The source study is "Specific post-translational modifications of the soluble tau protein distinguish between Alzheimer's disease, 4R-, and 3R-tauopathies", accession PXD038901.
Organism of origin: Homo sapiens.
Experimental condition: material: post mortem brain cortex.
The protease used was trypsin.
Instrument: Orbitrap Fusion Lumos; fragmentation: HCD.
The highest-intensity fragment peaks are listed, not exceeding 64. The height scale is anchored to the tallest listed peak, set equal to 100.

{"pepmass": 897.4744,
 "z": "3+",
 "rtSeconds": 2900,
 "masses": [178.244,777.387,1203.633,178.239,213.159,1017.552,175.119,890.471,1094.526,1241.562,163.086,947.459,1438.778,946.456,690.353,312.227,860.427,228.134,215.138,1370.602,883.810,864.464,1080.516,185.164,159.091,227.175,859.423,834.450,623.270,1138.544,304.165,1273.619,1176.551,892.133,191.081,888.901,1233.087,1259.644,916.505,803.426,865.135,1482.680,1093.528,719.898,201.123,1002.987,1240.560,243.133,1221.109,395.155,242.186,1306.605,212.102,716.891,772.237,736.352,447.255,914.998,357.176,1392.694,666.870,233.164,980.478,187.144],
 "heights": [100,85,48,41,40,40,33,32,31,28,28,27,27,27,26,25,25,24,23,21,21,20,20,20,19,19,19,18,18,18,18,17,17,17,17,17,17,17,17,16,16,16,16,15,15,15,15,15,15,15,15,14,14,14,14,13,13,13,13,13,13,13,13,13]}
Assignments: y7 (803.43); y8 (916.51); y9 (1017.55); y10 (1203.63); y12^2+ (716.89); b1 (191.08); b2 (304.17); a1 (163.09); Imm-W (159.09)
Top candidate: [Carbamyl]-FLEQQNKVLDTKWTLLQEQGTK
Assignment confidence: very low, 35%
Other contenders: none close